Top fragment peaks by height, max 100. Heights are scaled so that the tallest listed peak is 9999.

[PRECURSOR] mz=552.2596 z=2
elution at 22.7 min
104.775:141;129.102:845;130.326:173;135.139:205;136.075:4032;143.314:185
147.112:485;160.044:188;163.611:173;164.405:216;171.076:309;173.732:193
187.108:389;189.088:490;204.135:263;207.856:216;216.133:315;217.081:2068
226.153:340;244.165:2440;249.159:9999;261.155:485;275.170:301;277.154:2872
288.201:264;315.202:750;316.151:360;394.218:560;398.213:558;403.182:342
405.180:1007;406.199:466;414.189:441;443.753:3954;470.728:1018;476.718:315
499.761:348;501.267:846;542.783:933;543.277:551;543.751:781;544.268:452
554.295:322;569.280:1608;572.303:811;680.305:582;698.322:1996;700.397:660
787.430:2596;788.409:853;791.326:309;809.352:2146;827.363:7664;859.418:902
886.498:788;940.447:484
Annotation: [(147.112, "y(1)"), (204.135, "y(2)"), (261.155, "y(3)"), (398.213, "y(4)"), (569.280, "y(6)"), (698.322, "y(7)"), (827.363, "y(8)"), (414.189, "y(8)++"), (940.447, "y(9)"), (470.728, "y(9)++"), (277.154, "b(2)"), (406.199, "b(3)"), (129.102, "y(1)-H2O"), (187.108, "y(2)-NH3"), (680.305, "y(7)-H2O"), (809.352, "y(8)-H2O"), (405.180, "y(8)-H2O++"), (249.159, "a(2)"), (543.751, "precursor-NH3++"), (136.075, "imm(Y)")]
Best candidate: YIEEGNHGGK
Estimated probability: 0.99
Modified residues: none
Formula: C47H70N14O17
Share of listed intensity explained: 61%
Backbone bonds with an ion: 8 of 9
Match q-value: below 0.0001
Measured neutral mass: 1102.505 Da
Residues the ladder does not order: G5-N6
Likely interfering peptide: TDVSKQEAPK, 2+, precursor 551.79. Ions: b(2) 217.081, y(2) 244.165, y(3) 315.202, b(3) 316.151, b(4) 403.182, y(5) 572.303, y(6) 700.397, y(7) 787.430, b(8) 859.418, y(8) 886.498

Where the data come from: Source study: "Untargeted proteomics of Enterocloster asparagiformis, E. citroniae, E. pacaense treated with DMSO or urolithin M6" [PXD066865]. The sample: material: cell lysate; treatment: vehicle (DMSO); time: 4 h. The sample was digested using trypsin. Mass spectrometer used: Orbitrap Fusion.